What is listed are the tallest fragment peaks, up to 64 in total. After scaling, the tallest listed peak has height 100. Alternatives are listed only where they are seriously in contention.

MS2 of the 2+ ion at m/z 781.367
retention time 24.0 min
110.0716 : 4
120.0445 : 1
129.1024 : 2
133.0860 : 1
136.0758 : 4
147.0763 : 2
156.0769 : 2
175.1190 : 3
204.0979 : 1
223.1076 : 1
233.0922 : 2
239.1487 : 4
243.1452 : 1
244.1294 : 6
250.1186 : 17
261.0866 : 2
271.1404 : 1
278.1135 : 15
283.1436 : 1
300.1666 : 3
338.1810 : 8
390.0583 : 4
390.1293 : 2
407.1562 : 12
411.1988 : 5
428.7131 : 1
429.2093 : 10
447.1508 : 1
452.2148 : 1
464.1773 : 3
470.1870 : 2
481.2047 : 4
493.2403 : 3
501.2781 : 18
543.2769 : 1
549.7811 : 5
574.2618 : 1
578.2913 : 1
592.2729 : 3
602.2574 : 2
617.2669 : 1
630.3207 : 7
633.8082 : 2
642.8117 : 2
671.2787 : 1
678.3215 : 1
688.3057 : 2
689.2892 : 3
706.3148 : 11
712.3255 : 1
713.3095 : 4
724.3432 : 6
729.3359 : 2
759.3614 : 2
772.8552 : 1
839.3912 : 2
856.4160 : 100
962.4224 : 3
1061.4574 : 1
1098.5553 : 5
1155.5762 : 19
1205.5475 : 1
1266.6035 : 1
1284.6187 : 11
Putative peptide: NYEGK[GG]PEEPTQR 99%
Chemical formula: C65H100N20O25; Intensity explained: 80%; Bond coverage: 9 of 11; Source protein: Major facilitator superfamily (MFS) profile domain-containing protein (mct-2, Q9UAT3); Protein positions: 242-253; Stretches of unproven order: P9-Q11
What each peak is:
175.1190 y_1
501.2781 y_4
630.3207 y_5
759.3614 y_6
856.4160 y_7
428.7131 y_7++
1098.5553 y_8
549.7811 y_8++
1155.5762 y_9
578.2913 y_9++
1284.6187 y_10
642.8117 y_10++
724.3432 y_11++
278.1135 b_2
407.1562 b_3
464.1773 b_4
706.3148 b_5
1061.4574 b_8
839.3912 y_7-NH3
1266.6035 y_10-H2O
633.8082 y_10-H2O++
261.0866 b_2-NH3
390.1293 b_3-NH3
447.1508 b_4-NH3
688.3057 b_5-H2O
689.2892 b_5-NH3
250.1186 a_2
678.3215 a_5
772.8552 precursor-NH3++
300.1666 internal GK[GG]
411.1988 internal EGK[GG]-H2O
429.2093 internal EGK[GG]
592.2729 internal YEGK[GG]
136.0758 imm. Y

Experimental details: The biological material was derived from Caenorhabditis elegans. Conditions of this sample: material: whole worms; genotype: wild type; time: day 5 of adulthood; extract: diGly (K-ε-GG) peptide enrichment; treatment: rpn-6 RNAi. The protein sample was treated with trypsin for digestion. Fragment spectra were generated by HCD and measured on Q Exactive HF.